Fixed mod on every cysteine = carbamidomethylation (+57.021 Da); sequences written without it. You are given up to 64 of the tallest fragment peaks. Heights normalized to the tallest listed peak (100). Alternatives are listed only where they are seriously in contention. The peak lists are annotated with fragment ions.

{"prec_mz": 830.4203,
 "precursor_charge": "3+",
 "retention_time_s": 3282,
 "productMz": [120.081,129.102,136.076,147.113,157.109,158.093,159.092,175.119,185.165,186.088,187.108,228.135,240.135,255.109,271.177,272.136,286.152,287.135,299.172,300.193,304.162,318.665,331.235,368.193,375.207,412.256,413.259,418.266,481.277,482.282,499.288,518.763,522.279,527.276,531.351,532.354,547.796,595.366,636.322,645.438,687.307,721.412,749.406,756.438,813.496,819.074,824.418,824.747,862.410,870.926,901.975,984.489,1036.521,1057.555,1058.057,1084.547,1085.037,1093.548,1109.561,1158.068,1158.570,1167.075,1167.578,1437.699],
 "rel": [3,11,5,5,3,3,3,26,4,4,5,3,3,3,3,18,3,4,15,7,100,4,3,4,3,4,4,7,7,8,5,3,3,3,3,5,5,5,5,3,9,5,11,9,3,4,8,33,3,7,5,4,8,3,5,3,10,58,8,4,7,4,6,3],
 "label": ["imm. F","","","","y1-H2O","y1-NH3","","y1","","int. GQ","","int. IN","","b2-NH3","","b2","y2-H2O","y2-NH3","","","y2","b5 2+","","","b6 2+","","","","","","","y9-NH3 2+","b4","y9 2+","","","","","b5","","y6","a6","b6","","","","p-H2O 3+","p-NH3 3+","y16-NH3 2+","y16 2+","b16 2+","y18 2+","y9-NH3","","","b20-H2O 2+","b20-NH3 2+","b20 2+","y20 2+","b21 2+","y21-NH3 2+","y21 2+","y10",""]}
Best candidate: RDHINLPGFSGQNPLRGPNDER
Match probability: 90%
Calculated monoisotopic mass: 2488.2320 Da | Cleavages seen: 10 of 21 | From protein: Purine nucleoside phosphorylase (PNP, P00491) | Order taken from the database: H3-I4, P7-Q12, P14-R16, G17-D20

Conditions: Material from Homo sapiens was analysed. Sample conditions: clinical group: histologically normal; time: fetal; material: liver; extract: basic reversed-phase peptide fractionation; method: basic reversed-phase fractionation, LTQ Orbitrap Elite; fraction: 31. Precursor fragmentation: HCD.